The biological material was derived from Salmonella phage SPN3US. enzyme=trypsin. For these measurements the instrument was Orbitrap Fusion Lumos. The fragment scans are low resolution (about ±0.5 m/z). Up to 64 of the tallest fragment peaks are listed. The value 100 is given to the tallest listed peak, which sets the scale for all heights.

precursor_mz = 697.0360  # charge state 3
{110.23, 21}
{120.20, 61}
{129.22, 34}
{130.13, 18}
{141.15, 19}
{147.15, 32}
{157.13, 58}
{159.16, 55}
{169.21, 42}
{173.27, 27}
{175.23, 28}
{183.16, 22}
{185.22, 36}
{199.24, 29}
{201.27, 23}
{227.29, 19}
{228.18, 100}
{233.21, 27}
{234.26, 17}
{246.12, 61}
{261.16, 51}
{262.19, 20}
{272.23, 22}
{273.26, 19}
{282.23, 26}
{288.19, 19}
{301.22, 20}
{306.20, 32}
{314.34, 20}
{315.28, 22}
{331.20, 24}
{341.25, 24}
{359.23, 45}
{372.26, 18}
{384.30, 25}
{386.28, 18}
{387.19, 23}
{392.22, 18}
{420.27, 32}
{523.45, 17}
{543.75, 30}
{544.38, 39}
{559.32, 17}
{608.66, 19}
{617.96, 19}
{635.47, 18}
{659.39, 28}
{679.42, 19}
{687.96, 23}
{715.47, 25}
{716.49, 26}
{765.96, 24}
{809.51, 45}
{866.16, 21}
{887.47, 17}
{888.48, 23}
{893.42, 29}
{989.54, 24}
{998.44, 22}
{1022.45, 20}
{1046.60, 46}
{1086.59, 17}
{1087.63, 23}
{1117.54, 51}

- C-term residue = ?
  Residue: lysine (K).

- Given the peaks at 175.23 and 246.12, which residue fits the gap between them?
  A residue mass of 71.04, that of alanine (A), matches the observed gap of 70.89.

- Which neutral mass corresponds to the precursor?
  Mass (neutral) 2088.086 Da, computed as (m/z − 1.00728) × 3.

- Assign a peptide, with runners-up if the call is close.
  SSALLSGGVTVAGGHVYIGSEK (secure, 99%)

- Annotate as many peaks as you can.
  - 147.15: y1
- 420.27: y4
- 989.54: y9
- 1046.60: y10
- 1117.54: y11
- 659.39: y13(2+)
- 765.96: y16(2+)
- 809.51: y17(2+)
- 866.16: y18(2+)
- 175.23: b2
- 246.12: b3
- 359.23: b4
- 129.22: y1-H2O
- 157.13: b2-H2O
- 228.18: b3-H2O
- 341.25: b4-H2O
- 331.20: a4
- 559.32: b6 or y11(2+)
- 110.23: imm. H